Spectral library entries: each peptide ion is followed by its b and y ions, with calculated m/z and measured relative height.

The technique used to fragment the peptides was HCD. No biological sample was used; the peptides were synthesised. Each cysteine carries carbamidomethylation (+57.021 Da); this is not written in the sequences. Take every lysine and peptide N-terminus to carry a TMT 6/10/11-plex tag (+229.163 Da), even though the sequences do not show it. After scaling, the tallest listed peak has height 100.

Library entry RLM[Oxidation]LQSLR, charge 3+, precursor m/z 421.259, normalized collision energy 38
mass=175.1190;height=100 <y1>
mass=188.1212;height=1 <y3²⁺>
mass=193.6393;height=30 <b1²⁺>
mass=250.1813;height=4 <b2²⁺>
mass=288.2030;height=17 <y2>
mass=323.6990;height=5 <b3²⁺>
mass=375.2350;height=72 <y3>
mass=380.2411;height=8 <b4²⁺>
mass=444.2704;height=20 <b5²⁺>
mass=487.7864;height=13 <b6²⁺>
mass=499.3554;height=4 <b2>
mass=503.2936;height=66 <y4>
mass=544.3284;height=2 <b7²⁺>
mass=616.3777;height=26 <y5>
mass=887.5334;height=1 <b5>

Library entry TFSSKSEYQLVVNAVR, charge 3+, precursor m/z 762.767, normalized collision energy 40
mass=175.1190;height=69 <y1>
mass=274.1874;height=8 <y2>
mass=331.2179;height=28 <b1>
mass=345.2245;height=10 <y3>
mass=459.2674;height=13 <y4>
mass=478.2863;height=15 <b2>
mass=505.3078;height=13 <b5²⁺>
mass=548.8238;height=10 <b6²⁺>
mass=558.3358;height=20 <y5>
mass=565.3184;height=12 <b3>
mass=613.3451;height=61 <b7²⁺>
mass=652.3503;height=7 <b4>
mass=657.4042;height=23 <y6>
mass=694.8768;height=31 <b8²⁺>
mass=758.9060;height=100 <b9²⁺>
mass=770.4883;height=17 <y7>
mass=815.4481;height=51 <b10²⁺>
mass=817.9750;height=3 <y12²⁺>
mass=861.4910;height=6 <y13²⁺>
mass=864.9822;height=20 <b11²⁺>
mass=898.5469;height=18 <y8>
mass=905.0070;height=11 <y14²⁺>
mass=914.5165;height=7 <b12²⁺>
mass=971.5380;height=6 <b13²⁺>
mass=978.5413;height=13 <y15²⁺>
mass=1056.5907;height=10 <b15²⁺>
mass=1061.6102;height=29 <y9>
mass=1190.6528;height=11 <y10>
mass=1225.6829;height=4 <b7>
mass=1277.6848;height=22 <y11>

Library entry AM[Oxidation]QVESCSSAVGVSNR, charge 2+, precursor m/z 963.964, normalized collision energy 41
mass=175.1190;height=74 <y1>
mass=289.1619;height=10 <y2>
mass=301.2073;height=100 <b1>
mass=376.1939;height=22 <y3>
mass=448.2427;height=13 <b2>
mass=475.2623;height=8 <y4>
mass=532.2838;height=36 <y5>
mass=576.3013;height=20 <b3>
mass=631.3522;height=20 <y6>
mass=675.3697;height=12 <b4>
mass=702.3893;height=28 <y7>
mass=789.4213;height=25 <y8>
mass=804.4123;height=17 <b5>
mass=876.4534;height=30 <y9>
mass=891.4443;height=9 <b6>
mass=1036.4840;height=23 <y10>
mass=1123.5160;height=62 <y11>
mass=1252.5586;height=38 <y12>
mass=1351.6271;height=23 <y13>
mass=1479.6857;height=11 <y14>